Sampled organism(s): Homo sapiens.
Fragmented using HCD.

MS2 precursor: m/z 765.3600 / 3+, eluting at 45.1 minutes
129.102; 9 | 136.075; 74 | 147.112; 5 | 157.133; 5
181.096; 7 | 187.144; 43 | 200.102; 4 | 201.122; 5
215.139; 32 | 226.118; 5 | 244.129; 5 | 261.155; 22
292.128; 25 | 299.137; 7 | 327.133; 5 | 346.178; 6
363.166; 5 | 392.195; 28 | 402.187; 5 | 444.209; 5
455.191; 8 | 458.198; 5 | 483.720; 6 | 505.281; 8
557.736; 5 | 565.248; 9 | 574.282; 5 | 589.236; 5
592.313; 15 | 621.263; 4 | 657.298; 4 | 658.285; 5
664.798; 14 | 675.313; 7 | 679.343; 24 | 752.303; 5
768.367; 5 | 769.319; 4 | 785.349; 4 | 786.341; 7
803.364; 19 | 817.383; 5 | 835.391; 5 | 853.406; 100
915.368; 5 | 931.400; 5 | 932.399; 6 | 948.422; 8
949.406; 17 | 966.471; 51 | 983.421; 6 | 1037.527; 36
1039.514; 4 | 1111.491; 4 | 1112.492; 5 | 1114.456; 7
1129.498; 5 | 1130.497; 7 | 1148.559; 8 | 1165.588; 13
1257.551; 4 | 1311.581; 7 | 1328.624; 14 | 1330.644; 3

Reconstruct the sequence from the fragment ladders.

The 3+ precursor at m/z 765.3600 corresponds to a neutral mass of 2293.058 Da.

We read the y series from the C-terminus, starting from water plus a proton (19.018):
y1 147.112: +128.094 = K
y2 261.155: +114.043 = N
y3 392.195: +131.040 = M
y4 505.281: +113.086 = L/I
y5 592.313: +87.032 = S
y6 679.343: +87.030 = S
y8 853.406: +174.063 = a gap consistent with S + S
y10 1037.527: +184.121 = a mass that would fit A + L/I
y11 1165.588: +128.061 = Q
Subtracting the last y ion from MH+: 1128.48 = unidentified residues

We read the b series from the N-terminus, starting from a proton (1.007):
b2 215.139: +214.132 = a mass that would fit L/I + T
b3 346.178: +131.039 = M
b? 675.313: +329.135 = unidentified residues
b? 803.364: +128.051 = Q
b? 1129.498: +326.134 = a gap consistent with Y + Y
b? 1257.551: +128.053 = Q

Together the steps give [gap 214.132]M[gap 329.135]Q[gap 326.134]Q[gap 184.121][gap 174.063]SSLMNK, with each open stretch written as its mass. Leu and Ile weigh the same, so both are written L.

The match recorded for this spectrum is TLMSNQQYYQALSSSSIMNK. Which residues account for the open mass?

- TL: calculated 214.132, observed 214.132
- SNQ: calculated 329.134, observed 329.135
- YY: calculated 326.127, observed 326.134
- AL: calculated 184.121, observed 184.121
- SS: calculated 174.064, observed 174.063
Peptide mass: 2293.072 Da (calculated).

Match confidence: 0.99
Matched peaks: 147.112 is y1; 261.155 is y2; 392.195 is y3; 505.281 is y4; 592.313 is y5; 679.343 is y6; 853.406 is y8; 1037.527 is y10; 1165.588 is y11; 215.139 is b2; 346.178 is b3; 675.313 is b6; 803.364 is b7; 1129.498 is b9; 1257.551 is b10; 129.102 is y1-H2O; 244.129 is y2-NH3; 835.391 is y8-H2O; 1148.559 is y11-NH3; 657.298 is b6-H2O; 658.285 is b6-NH3; 786.341 is b7-NH3; 948.422 is b8-H2O; 949.406 is b8-NH3; 1111.491 is b9-H2O; 187.144 is a2; 200.102 is internal-QA; 201.122 is internal-LS; 292.128 is internal-QY; 299.137 is internal-YY-CO; 327.133 is internal-YY; 363.166 is internal-YQA; 455.191 is internal-QYY; 458.198 is internal-SNQQ; 136.075 is Y immonium; 1112.492 is b9-H2O M+1